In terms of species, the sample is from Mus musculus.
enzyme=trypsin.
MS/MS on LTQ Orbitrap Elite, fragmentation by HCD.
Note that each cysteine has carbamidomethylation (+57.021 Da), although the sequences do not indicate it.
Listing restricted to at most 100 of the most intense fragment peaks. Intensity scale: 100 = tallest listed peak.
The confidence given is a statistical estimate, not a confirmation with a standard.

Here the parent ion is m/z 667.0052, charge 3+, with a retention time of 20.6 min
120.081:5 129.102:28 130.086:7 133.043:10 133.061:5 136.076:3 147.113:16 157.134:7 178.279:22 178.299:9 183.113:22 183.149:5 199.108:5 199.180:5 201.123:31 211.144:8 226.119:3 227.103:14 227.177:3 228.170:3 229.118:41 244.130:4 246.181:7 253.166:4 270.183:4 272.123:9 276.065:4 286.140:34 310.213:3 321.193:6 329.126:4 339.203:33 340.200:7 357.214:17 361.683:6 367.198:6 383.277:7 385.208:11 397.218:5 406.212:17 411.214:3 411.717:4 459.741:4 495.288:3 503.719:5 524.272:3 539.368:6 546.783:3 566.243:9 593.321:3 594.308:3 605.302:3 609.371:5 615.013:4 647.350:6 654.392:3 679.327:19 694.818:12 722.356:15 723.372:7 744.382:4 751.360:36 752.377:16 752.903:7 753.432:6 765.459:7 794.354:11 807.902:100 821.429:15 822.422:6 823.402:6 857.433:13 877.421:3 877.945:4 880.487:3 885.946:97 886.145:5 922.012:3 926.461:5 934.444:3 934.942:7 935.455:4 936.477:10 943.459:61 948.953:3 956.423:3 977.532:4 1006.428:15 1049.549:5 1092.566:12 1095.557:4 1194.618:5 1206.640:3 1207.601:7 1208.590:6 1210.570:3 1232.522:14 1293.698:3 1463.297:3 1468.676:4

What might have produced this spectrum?
LDGVILRPEPDDLCCVK (prob. 0.99)

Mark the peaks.
147.113 = y1 | 246.181 = y2 | 406.212 = y3 | 566.243 = y4 | 679.327 = y5 | 794.354 = y6 | 1006.428 = y8 | 503.719 = y8++ | 1232.522 = y10 | 694.818 = y11++ | 751.360 = y12++ | 807.902 = y13++ | 857.433 = y14++ | 885.946 = y15++ | 943.459 = y16++ | 229.118 = b2 | 286.140 = b3 | 385.208 = b4 | 877.421 = b15++ | 129.102 = y1-H2O | 130.086 = y1-NH3 | 228.170 = y2-H2O | 934.942 = y16-NH3++ | 367.198 = b4-H2O | 201.123 = a2 | 357.214 = a4 | 199.108 = int(PE-CO) | 199.180 = int(IL-CO) | 227.103 = int(PE) | 227.177 = int(IL) | 270.183 = int(GVI) | 272.123 = int(DGV) | 383.277 = int(ILR) | 133.043 = Imm-C(cam)

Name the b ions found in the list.
b2, b3, b4 and b15.